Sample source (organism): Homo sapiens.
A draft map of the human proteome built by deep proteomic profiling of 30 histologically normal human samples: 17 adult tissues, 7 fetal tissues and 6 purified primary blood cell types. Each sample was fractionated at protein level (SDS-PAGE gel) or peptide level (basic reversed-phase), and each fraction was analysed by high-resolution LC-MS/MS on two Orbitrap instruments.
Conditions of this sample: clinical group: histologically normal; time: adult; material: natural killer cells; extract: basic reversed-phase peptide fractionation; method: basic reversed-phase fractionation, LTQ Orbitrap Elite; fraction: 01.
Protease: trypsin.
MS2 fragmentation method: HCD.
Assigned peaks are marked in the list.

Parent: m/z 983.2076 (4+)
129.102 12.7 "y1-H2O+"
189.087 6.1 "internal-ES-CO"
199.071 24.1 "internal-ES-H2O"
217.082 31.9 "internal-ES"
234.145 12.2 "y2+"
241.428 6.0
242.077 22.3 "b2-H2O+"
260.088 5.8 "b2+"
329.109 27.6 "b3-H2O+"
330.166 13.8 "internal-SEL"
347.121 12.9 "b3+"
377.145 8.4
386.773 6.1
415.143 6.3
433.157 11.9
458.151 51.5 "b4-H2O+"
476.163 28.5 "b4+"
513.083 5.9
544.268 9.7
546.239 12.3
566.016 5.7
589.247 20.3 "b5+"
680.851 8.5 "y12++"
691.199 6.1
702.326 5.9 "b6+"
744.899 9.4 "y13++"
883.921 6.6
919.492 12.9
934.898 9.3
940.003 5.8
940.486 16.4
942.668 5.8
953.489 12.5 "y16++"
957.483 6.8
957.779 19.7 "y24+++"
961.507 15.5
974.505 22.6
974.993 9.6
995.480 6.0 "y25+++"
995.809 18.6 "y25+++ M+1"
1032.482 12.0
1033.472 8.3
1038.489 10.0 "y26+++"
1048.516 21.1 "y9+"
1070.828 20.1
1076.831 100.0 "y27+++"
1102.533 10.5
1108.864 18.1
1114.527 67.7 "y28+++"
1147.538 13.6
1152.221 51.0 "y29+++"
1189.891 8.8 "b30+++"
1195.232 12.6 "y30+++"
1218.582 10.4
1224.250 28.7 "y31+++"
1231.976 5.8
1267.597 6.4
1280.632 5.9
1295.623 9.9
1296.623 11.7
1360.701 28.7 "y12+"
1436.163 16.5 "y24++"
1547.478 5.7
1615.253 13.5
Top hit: (+43.01)-SESELIDELSEDFDRSEC(+57.02)KEKPSKPTEKTEESK
Assignment confidence: 90%
Molecular formula: C162H261N43O68S | Precursor error: +0.1 ppm | Cleavages seen: 14 of 32 | From protein: Calpastatin (CAST, P20810) | Protein's organism: Homo sapiens | Precursor neutral mass: 3928.801 Da | Order taken from the database: S1-E2, S10-E17, C18-E20, P22-K24, P25-E30, S32-K33